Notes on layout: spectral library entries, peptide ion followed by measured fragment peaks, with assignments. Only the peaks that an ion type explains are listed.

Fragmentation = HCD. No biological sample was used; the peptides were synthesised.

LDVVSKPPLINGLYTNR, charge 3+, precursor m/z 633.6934
136.076=4 = immonium Y
171.149=6 = int VV-CO
183.149=47 = int PL-CO
187.107=4 = int VS
199.143=4 = int VV
201.123=13 = a(2)+
211.143=20 = int PL
215.102=4 = int DV
216.134=22 = int SK
226.155=9 = int KP
229.118=29 = b(2)+
308.195=3 = int PPL
328.186=17 = b(3)+
390.208=8 = y(3)+
399.261=3 = a(4)+
427.252=4 = b(4)+
553.271=25 = y(4)+
580.822=6 = y(10)++
620.341=5 = y(11)-H2O++
620.837=11 = y(11)-NH3++
629.349=100 = y(11)++
666.361=6 = y(5)+
693.400=8 = y(12)++
723.375=16 = y(6)+
736.915=8 = y(13)++
786.459=8 = y(14)++
835.985=5 = y(15)++
836.483=5 = b(8)+
837.418=26 = y(7)+
893.489=4 = y(16)++
949.572=7 = b(9)+
950.511=7 = y(8)+
1160.638=11 = y(10)+
1240.651=4 = y(11)-NH3+
1257.692=31 = y(11)+
Posterior probability: 0.99

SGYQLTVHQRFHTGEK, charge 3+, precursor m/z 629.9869
101.071=8 = immonium Q
102.055=7 = immonium E
110.071=23 = immonium H
120.081=12 = immonium F
129.102=87 = y(1)-H2O+
130.086=19 = y(1)-NH3+
136.076=100 = immonium Y
147.113=37 = y(1)+
187.072=7 = int GE
242.151=7 = int QL
258.146=11 = y(2)-H2O+
292.130=15 = int YQ
308.125=10 = b(3)+
333.179=12 = y(3)+
434.226=12 = y(4)+
436.187=7 = b(4)+
570.290=29 = y(9)++
619.829=11 = y(10)++
661.344=9 = y(11)-H2O++
670.342=32 = y(11)++
717.887=13 = y(12)-H2O++
718.376=18 = y(12)-NH3++
726.890=45 = y(12)++
769.379=7 = b(13)-H2O++
781.913=8 = y(13)-H2O++
782.410=41 = y(13)-NH3++
790.914=23 = y(13)++
872.459=10 = y(14)++
1139.588=9 = y(9)+
Posterior probability: 0.99

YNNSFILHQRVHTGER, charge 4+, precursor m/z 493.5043
110.072=10 = immonium H
120.081=21 = immonium F
136.076=100 = immonium Y
159.077=6 = int TG
175.119=12 = y(1)+
229.092=6 = int NN
261.086=6 = b(2)-NH3+
278.114=8 = b(2)+
349.151=5 = int NSF
373.864=9 = y(9)+++
411.558=7 = y(10)+++
427.733=5 = y(7)++
449.256=7 = y(11)+++
462.233=6 = y(4)+
491.763=24 = y(8)++
498.276=7 = y(12)+++
527.285=8 = y(13)+++
551.781=12 = y(9)-NH3++
560.292=53 = y(9)++
565.298=7 = y(14)+++
599.294=6 = y(5)+
608.320=8 = y(10)-NH3++
616.834=70 = y(10)++
664.863=5 = y(11)-NH3++
673.376=49 = y(11)++
746.911=31 = y(12)++
781.426=4 = y(13)-H2O++
781.916=4 = y(13)-NH3++
790.427=22 = y(13)++
Posterior probability: 0.99

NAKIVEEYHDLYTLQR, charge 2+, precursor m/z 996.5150
110.071=21 = immonium H
136.075=16 = immonium Y
158.092=31 = a(2)+
175.119=38 = y(1)+
186.087=20 = b(2)+
200.139=20 = int AK
213.160=10 = int IV
229.118=13 = int VE
253.093=14 = int HD
286.150=11 = y(2)-NH3+
296.171=13 = b(3)-H2O+
297.157=30 = b(3)-NH3+
301.130=8 = int YH
303.178=13 = y(2)+
314.182=27 = b(3)+
366.178=8 = int HDL
409.256=20 = b(4)-H2O+
410.241=15 = b(4)-NH3+
416.157=12 = int YHD
416.264=10 = y(3)+
427.268=50 = b(4)+
517.307=15 = y(4)+
545.198=10 = int EYHD
680.368=18 = y(5)+
776.420=9 = y(6)-NH3+
793.458=100 = y(6)+
908.489=33 = y(7)+
1045.535=27 = y(8)+
1208.608=35 = y(9)+
1337.653=32 = y(10)+
1448.686=13 = y(11)-H2O+
1466.704=46 = y(11)+
1565.768=57 = y(12)+
1678.841=23 = y(13)+
Posterior probability: 0.99

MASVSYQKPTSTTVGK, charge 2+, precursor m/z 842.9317
129.102=15 = y(1)-H2O+
147.113=12 = y(1)+
175.090=11 = a(2)+
186.124=7 = y(2)-H2O+
203.085=18 = b(2)+
204.134=51 = y(2)+
257.161=10 = int QK
272.104=26 = b(3)-H2O+
290.117=28 = b(3)+
292.127=7 = int YQ
303.205=19 = y(3)+
371.174=26 = b(4)-H2O+
404.249=10 = y(4)+
458.211=8 = b(5)-H2O+
476.220=9 = b(5)+
639.838=6 = y(12)-H2O++
648.844=26 = y(12)++
682.838=8 = b(13)-H2O++
698.376=15 = y(13)++
732.354=6 = b(14)-H2O++
732.897=7 = y(14)-H2O++
741.891=37 = y(14)++
749.336=7 = b(7)-H2O+
767.343=14 = b(7)+
772.425=8 = y(8)-H2O+
777.407=20 = y(15)++
790.432=100 = y(8)+
833.923=30 = p-H2O++
918.521=41 = y(9)+
1029.551=8 = y(10)-NH3+
1046.578=22 = y(10)+
1093.527=7 = b(10)+
1209.634=24 = y(11)+
1296.679=56 = y(12)+
1395.762=5 = y(13)+
1481.730=11 = b(14)+
1482.763=10 = y(14)+
Posterior probability: 0.99